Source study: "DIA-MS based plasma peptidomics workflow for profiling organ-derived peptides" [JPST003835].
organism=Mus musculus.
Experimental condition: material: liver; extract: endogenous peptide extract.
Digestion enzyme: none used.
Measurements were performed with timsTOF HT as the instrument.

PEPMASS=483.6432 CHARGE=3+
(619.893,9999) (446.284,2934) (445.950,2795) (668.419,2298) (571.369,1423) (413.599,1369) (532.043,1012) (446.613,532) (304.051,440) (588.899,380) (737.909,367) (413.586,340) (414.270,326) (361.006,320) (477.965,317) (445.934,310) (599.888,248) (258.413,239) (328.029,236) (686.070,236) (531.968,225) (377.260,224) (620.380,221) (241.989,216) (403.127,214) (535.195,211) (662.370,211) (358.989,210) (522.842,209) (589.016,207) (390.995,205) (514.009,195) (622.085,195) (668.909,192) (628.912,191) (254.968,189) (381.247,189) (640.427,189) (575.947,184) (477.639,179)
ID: LPPPYKLRLVPR
Est. probability: 99%
Elemental formula: C70H117N19O14; Share of listed intensity explained: 73%; Cleavages seen: 6 of 11; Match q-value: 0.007; From protein: Cytochrome P450 2C44 (Cyp2c23, E9Q5K4); Protein positions: 483-494; Organism: Mus musculus; Order not shown by the fragments: Y5-K6, R8-R12
Ion assignments:
619.893  y10^2
446.284  y11^3 isotope
445.950  y11^3
668.419  y11^2
571.369  y9^2
413.599  y10^3
477.965  precursor-NH3^3
377.260  y6^2
522.842  y8^2
381.247  y9^3
640.427  y5
477.639  precursor-H2O^3